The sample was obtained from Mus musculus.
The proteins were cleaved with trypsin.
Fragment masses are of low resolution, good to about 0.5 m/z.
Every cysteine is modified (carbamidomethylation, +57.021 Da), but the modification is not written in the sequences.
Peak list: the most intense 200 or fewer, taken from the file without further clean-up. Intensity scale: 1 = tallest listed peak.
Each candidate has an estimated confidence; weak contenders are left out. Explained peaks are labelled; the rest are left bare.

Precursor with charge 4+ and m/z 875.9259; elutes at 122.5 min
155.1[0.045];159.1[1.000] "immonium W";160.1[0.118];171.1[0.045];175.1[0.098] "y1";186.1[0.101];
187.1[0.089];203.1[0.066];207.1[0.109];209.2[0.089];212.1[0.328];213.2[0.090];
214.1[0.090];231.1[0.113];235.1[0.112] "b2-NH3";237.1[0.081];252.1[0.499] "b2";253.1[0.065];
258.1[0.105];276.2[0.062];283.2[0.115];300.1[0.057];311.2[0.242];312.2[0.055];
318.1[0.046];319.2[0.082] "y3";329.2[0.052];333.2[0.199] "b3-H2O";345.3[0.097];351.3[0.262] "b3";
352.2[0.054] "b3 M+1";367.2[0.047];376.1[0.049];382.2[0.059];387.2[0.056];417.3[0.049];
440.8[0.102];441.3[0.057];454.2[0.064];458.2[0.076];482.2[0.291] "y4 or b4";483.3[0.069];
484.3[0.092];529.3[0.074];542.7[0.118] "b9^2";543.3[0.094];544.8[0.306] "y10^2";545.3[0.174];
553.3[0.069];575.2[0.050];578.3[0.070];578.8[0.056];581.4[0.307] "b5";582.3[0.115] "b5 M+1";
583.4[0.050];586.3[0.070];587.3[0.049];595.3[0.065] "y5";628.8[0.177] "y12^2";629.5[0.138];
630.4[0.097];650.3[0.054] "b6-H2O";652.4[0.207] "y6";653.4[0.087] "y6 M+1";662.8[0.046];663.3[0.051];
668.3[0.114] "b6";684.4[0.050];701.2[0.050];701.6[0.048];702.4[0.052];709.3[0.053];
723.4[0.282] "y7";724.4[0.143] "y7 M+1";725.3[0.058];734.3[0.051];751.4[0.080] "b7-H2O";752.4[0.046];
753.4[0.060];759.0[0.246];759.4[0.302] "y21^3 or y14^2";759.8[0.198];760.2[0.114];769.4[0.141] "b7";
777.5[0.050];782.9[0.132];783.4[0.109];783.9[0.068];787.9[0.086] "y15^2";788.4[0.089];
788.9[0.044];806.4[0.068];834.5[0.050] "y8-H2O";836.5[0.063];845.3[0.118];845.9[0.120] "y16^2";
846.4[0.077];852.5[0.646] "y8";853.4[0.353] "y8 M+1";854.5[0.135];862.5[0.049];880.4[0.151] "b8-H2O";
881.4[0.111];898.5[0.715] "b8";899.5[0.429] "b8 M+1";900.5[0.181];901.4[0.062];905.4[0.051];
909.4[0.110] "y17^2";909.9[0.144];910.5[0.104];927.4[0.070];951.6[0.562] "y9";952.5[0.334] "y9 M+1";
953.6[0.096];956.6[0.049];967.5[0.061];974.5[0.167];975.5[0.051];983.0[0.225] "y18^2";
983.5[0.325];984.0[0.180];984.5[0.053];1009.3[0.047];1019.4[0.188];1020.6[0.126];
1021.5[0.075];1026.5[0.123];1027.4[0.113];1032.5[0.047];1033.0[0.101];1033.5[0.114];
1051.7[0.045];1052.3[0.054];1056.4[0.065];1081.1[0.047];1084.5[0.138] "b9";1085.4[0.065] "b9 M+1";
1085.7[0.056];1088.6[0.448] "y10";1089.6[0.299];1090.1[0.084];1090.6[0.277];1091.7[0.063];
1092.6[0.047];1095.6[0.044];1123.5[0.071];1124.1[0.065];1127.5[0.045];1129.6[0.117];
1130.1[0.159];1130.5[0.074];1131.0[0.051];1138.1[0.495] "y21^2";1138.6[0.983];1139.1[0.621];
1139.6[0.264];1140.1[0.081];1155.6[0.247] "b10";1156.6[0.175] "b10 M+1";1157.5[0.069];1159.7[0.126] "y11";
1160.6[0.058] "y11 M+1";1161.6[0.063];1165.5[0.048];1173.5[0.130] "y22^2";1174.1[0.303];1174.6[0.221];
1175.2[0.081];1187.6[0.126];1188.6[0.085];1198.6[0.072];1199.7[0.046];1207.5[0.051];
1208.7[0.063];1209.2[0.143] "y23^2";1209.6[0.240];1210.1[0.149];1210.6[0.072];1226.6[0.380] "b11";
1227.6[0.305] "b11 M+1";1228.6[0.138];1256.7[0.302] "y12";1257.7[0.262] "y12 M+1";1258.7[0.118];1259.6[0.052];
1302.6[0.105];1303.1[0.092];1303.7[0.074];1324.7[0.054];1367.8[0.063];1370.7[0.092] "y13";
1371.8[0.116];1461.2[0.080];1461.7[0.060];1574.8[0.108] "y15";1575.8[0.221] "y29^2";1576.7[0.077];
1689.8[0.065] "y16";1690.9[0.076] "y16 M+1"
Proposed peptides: {"HNVMVSTEWAAPNVFKDGFNPAHVEAGLYGSR": 0.99}
Modified residues: none
Theoretical neutral mass: 3499.6732 Da
Mass error: +0.4 ppm
Matched intensity: 46%
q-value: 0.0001
Residues the ladder does not order: H1-N2, M4-V5, P12-V14, G18-F19, L28-Y29, G30-S31